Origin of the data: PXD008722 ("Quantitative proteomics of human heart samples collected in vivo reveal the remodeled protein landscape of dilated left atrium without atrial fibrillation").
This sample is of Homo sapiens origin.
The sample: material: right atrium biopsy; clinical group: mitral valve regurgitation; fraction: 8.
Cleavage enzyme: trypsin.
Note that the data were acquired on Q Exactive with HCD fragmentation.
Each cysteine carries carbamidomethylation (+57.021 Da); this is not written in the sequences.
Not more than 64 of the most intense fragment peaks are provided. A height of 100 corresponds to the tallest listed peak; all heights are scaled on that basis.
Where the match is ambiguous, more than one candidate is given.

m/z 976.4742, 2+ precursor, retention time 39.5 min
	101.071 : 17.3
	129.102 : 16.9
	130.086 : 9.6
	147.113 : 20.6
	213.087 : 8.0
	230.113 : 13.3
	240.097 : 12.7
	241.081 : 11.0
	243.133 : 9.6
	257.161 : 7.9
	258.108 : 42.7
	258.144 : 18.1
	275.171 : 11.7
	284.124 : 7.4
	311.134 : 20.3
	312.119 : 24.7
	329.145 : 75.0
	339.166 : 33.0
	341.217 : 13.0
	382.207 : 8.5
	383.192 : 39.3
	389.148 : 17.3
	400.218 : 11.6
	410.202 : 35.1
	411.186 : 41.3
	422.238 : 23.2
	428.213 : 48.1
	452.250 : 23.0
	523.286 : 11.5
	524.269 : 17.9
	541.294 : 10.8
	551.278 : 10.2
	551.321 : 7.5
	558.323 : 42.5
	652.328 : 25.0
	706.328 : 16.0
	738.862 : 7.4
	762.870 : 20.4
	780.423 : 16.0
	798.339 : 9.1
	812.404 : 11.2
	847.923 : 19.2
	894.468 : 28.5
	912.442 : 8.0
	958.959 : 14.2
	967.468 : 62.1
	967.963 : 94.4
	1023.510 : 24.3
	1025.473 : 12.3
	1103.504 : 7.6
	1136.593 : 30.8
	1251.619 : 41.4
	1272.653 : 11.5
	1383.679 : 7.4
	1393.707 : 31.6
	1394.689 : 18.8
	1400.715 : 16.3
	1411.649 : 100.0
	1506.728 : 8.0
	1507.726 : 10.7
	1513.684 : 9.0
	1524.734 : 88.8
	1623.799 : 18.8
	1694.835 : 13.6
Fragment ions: y1 147.113; y2 275.171; y3 422.238; y4 551.278; y5 652.328; y6 780.423; y7 894.468; y8 1023.510; y9 1136.593; y10 1251.619; y11 1411.649; y11^2+ 706.328; y12 1524.734; y12^2+ 762.870; y13 1623.799; y13^2+ 812.404; y14 1694.835; y14^2+ 847.923; y15^2+ 912.442; b2 258.108; b3 329.145; b4 428.213; b5 541.294; y1-H2O 129.102; y1-NH3 130.086; y2-H2O 257.161; y2-NH3 258.144; y12-H2O 1506.728; b2-H2O 240.097; b2-NH3 241.081; b3-H2O 311.134; b3-NH3 312.119; b4-H2O 410.202; b4-NH3 411.186; b5-H2O 523.286; b5-NH3 524.269; b7-H2O 798.339; b13-NH3 1513.684; a1 101.071; a2 230.113; a4 400.218; prec-H2O^2+ 967.468; prec-NH3^2+ 967.963; internal-LE 243.133; internal-ICD 389.148; y12-H2O 13C 1507.726
Candidate: QEAVICDLENKTEFQK [99%]
Modified residues: only the fixed ones | Theoretical neutral mass: 1950.9357 Da | Mass error: -0.9 ppm | Backbone bonds with an ion: 15 of 15 | From protein: Unconventional myosin-XVIIIb (MYO18B, Q8IUG5) | Organism: Homo sapiens